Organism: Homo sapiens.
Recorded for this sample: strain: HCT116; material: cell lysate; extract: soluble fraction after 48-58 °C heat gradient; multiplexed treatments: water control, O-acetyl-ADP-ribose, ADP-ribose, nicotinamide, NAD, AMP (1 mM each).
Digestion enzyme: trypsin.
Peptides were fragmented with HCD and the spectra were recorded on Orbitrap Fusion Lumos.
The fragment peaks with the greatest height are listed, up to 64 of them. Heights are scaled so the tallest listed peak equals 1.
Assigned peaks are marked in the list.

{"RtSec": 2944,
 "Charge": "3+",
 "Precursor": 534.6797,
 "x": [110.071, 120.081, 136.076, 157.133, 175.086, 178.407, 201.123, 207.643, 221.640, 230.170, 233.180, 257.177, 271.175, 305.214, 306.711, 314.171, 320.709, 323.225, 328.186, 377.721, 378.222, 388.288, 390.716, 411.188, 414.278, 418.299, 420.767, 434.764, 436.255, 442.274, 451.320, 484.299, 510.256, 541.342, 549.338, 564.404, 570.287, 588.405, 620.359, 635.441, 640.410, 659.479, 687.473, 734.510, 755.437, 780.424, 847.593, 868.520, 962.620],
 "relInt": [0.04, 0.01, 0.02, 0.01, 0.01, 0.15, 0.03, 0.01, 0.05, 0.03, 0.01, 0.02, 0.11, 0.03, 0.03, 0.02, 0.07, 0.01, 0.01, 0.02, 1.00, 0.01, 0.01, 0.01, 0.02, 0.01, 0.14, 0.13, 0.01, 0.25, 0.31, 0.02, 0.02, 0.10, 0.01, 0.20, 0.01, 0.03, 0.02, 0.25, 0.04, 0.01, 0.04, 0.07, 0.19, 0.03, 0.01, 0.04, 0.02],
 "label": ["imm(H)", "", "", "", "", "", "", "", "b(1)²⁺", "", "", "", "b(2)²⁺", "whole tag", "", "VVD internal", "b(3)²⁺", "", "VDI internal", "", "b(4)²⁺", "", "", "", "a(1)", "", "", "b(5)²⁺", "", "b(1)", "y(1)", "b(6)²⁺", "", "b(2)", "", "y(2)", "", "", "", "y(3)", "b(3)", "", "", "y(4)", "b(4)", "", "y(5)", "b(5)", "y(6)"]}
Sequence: (+304.21)-HVVDIVALK(+304.21)
Confidence: 0.99
Runners-up: none close
Modified residues: a TMTpro tag on the N-terminus and a TMTpro tag on K9
Elemental formula: C62[13C]14H130N14[15N]4O18
Calculated mass: 1601.0162 Da
Error: +0.7 ppm
Share of listed intensity explained: 80%
From protein: U2 small nuclear ribonucleoprotein B'' (SNRPB2, P08579)